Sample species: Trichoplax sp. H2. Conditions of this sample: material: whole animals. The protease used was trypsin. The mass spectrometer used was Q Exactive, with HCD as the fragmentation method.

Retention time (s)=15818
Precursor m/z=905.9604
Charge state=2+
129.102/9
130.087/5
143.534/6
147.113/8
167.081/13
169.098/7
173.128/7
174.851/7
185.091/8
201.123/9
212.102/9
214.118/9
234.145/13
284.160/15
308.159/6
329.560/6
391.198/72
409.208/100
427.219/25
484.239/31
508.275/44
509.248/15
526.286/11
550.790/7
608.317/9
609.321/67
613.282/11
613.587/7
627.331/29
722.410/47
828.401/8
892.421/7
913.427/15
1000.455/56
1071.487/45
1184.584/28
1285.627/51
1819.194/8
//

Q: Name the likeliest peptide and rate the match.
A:
1) (pyro)-QITTVTLASSNVESYSK (high, 99%)

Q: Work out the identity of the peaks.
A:
409.208  b4-18
609.321  b6-18
1000.455  y9
1285.627  y12
722.410  b7-18
1071.487  y10
508.275  b5-18
484.239  y4
627.331  b6
1184.584  y11
427.219  b4
913.427  y8
234.145  y2
526.286  b5
613.282  y5
201.123  int TV
214.118  int NV
129.102  y1-18
147.113  y1
173.128  int TV-28
308.159  b3-18
130.087  y1-17

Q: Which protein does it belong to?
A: Dolichyl-diphosphooligosaccharide--protein glycosyltransferase subunit 1 (TRIADDRAFT_56383, B3RXZ4, Trichoplax adhaerens), residues 121 to 137.